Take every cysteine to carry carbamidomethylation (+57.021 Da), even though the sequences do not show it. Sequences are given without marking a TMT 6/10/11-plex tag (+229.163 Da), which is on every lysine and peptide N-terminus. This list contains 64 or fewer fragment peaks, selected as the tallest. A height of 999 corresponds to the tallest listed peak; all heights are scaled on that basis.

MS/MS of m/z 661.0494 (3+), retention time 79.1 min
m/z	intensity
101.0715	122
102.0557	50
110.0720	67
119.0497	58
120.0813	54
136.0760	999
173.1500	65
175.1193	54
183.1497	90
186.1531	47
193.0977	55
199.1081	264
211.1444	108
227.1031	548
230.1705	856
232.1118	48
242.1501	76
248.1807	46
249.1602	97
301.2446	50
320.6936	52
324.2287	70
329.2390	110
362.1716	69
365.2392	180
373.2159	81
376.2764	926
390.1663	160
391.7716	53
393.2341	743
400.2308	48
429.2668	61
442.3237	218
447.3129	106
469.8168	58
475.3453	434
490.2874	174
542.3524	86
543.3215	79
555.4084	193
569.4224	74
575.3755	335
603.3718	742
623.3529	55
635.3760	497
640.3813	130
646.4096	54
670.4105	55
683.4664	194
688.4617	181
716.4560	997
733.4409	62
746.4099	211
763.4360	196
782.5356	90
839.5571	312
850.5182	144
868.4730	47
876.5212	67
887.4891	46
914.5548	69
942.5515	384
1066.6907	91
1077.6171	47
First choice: YPILPEYLQCVK
P(correct): 99%
PTMs: only the fixed ones
Chemical formula: C88[13C]8H151N17[15N]2O23S
Calculated mass: 1980.1160 Da
Precursor mass error: +5.2 ppm
Cleavages seen: 10 of 11
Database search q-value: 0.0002
Protein: Ovalbumin (SERPINB14, P01012)
Position in protein: 112-123
Species: Gallus gallus
Observed mass: 1980.126 Da
Residues the ladder does not order: P5-E6
Matched peaks: y1 at 376.2764; y2 at 475.3453; y3 at 635.3760; y4 at 763.4360; y5 at 876.5212; b1 at 393.2341; b2 at 490.2874; b3 at 603.3718; b4 at 716.4560; b6 at 942.5515; y4-NH3 at 746.4099; a1 at 365.2392; a3 at 575.3755; a4 at 688.4617; a6 at 914.5548; internal PI-CO at 183.1497; internal PE-CO at 199.1081; internal PI at 211.1444; internal PE at 227.1031; internal LQ at 242.1501; internal PIL at 324.2287; internal PEY at 390.1663; Imm-Q at 101.0715; Imm-E at 102.0557; Imm-Y at 136.0760; tag ion at 230.1705
Probably co-isolated: VLIQVGYEPLPPTIGR [z=3] - y1 at 175.1193; b2 at 442.3237; b3 at 555.4084; y6 at 640.3813; b4 at 683.4664; b5 at 782.5356; b6 at 839.5571; y8 at 850.5182

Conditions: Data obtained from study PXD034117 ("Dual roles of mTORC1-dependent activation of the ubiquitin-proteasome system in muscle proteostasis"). organism=Mus musculus. Conditions of this sample: material: skeletal muscle. The peptides result from digestion with trypsin. Mass spectrometer used: Q Exactive HF.